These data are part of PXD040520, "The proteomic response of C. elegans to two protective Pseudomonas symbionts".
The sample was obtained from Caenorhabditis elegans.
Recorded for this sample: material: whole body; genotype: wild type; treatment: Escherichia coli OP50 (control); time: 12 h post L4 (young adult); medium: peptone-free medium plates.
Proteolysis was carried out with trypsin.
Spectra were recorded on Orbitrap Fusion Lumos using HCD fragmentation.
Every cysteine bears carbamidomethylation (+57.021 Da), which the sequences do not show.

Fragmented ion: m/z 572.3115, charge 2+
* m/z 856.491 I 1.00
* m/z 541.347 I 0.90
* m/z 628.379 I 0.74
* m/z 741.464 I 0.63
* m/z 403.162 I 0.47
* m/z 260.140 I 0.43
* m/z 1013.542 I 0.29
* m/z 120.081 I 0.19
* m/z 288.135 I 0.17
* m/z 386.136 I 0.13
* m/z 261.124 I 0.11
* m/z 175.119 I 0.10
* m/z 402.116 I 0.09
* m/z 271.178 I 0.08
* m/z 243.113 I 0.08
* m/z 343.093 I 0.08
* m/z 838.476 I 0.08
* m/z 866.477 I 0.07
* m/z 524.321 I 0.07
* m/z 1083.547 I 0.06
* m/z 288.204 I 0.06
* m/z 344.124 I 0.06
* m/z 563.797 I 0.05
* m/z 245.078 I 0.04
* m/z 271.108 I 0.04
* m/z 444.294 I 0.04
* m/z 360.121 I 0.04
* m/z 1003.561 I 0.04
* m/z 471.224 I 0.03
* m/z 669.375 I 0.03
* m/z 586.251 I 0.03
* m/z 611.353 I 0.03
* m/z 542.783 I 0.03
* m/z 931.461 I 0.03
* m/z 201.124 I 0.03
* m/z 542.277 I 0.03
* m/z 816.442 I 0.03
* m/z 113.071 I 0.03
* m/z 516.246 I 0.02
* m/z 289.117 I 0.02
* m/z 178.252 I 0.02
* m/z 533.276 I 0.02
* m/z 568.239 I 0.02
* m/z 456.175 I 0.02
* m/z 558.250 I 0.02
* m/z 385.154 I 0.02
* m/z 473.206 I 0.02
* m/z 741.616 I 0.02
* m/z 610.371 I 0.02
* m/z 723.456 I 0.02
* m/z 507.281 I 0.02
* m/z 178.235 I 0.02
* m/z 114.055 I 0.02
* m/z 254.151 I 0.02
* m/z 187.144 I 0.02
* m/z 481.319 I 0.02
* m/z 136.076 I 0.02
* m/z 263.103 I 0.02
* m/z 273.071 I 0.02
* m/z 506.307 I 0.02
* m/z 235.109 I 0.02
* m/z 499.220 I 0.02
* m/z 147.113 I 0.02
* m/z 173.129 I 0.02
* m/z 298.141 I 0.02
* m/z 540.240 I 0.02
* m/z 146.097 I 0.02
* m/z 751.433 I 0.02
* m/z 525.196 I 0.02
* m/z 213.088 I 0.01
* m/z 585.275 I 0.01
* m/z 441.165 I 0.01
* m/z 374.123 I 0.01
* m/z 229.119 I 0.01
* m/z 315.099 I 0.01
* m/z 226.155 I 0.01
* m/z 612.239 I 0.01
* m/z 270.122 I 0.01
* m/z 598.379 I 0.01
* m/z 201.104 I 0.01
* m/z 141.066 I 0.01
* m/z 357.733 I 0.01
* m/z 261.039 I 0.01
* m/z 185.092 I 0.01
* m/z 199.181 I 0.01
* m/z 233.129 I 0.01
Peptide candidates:
1. (+26.02)-NFDLSPGVLR (low)
Peak assignments: 113.071 = a1, 120.081 = imm(F), 141.066 = b1, 173.129 = internal-LS-CO, 175.119 = y1, 185.092 = internal-SP, 201.124 = internal-LS, 229.119 = internal-DL, 235.109 = internal-FD-CO, 254.151 = internal-PGV, 260.140 = a2, 263.103 = internal-FD, 270.122 = b2-H2O, 271.108 = b2-NH3, 271.178 = y5²⁺, 288.135 = b2, 288.204 = y2, 385.154 = b3-H2O, 386.136 = b3-NH3, 403.162 = b3, 444.294 = y4, 499.220 = b4-NH3, 516.246 = b4, 524.321 = y5-NH3, 541.347 = y5, 563.797 = parent-NH3²⁺, 586.251 = b5-NH3, 610.371 = y6-H2O, 611.353 = y6-NH3, 628.379 = y6, 723.456 = y7-H2O, 741.464 = y7, 838.476 = y8-H2O, 856.491 = y8, 1003.561 = y9